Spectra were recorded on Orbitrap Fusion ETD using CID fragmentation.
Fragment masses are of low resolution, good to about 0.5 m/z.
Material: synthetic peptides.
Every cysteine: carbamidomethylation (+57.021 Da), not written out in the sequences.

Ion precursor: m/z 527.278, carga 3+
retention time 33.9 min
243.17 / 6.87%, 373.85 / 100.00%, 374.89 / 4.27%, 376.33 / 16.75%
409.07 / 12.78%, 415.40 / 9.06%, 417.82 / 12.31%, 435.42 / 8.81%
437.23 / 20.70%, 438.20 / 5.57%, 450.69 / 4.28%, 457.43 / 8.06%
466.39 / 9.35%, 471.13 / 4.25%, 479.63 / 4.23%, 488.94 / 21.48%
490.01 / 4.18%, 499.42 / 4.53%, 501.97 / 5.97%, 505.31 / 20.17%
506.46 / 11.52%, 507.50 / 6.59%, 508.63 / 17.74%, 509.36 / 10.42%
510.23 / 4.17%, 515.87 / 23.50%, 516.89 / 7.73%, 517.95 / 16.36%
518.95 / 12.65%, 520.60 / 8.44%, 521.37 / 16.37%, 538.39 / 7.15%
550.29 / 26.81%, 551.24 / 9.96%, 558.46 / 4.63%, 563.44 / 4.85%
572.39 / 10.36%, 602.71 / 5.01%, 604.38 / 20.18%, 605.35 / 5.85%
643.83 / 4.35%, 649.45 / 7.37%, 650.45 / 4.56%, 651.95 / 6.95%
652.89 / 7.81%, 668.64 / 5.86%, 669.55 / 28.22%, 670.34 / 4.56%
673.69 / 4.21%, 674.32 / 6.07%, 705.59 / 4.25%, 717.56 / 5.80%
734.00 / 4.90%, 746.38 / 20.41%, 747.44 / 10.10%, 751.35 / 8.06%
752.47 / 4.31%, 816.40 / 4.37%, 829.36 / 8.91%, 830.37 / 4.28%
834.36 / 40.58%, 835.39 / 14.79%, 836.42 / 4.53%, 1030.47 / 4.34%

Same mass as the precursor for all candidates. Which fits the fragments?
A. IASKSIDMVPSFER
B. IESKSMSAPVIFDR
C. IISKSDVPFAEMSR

IESKSMSAPVIFDR, listed as B.

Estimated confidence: 99%
Matched peaks: 243.17 b2, 373.85 y6²⁺ or b7-NH3²⁺, 417.82 b8²⁺ or y11³⁺, 437.23 y3, 438.20 y3 isotope, 457.43 b9-H2O²⁺, 466.39 b9²⁺, 509.36 y9-H2O²⁺, 515.87 b10²⁺, 521.37 prec-H2O³⁺, 550.29 y4, 551.24 y4 isotope, 572.39 b11²⁺, 649.45 y5, 669.55 y12²⁺, 734.00 y13²⁺, 746.38 y6, 747.44 y6 isotope, 816.40 b8-H2O, 834.36 b8, 835.39 b8 isotope, 1030.47 b10